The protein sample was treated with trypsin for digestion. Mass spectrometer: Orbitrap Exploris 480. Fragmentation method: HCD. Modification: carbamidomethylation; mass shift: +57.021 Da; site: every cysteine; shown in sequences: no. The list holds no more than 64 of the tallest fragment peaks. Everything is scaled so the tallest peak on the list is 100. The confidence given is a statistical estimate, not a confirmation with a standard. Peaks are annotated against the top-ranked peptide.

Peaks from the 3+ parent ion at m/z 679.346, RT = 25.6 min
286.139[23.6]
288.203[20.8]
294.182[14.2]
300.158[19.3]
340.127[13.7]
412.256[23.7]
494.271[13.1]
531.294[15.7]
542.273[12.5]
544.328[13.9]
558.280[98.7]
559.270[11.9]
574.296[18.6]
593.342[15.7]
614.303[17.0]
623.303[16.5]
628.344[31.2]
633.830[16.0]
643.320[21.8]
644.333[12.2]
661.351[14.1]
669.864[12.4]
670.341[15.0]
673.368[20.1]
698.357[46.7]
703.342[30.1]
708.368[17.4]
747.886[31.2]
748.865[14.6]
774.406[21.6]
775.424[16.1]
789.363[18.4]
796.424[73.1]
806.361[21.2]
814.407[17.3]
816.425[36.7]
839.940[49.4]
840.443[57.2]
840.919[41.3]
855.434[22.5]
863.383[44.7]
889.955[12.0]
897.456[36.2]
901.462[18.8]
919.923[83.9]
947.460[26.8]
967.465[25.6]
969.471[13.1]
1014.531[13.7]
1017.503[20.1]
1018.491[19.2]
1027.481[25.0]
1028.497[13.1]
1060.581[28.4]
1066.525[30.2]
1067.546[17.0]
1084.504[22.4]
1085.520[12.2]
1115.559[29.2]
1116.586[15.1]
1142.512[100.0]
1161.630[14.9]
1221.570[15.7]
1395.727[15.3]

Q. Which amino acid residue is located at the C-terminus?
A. Arginine (R).

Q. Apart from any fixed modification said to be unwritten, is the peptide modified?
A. None to report.

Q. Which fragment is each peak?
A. 698.36 (y_12 2+), 840.92 (y_15 2+), 897.46 (y_16 2+), 747.89 (y_13 2+), 628.34 (y_5), 1066.53 (y_9), 967.47 (y_8), 574.30 (y_10-H2O 2+), 633.83 (y_11 2+), 531.29 (y_4)

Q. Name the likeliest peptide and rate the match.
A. IELGEVETVVDSHPEVQR - 0.99
Likely also present: TIDGDFDVTAFR, charge 2, m/z 678.82; its peaks: 593.34 (y_5), 708.37 (y_6), 863.38 (b_8), 1142.51 (y_10)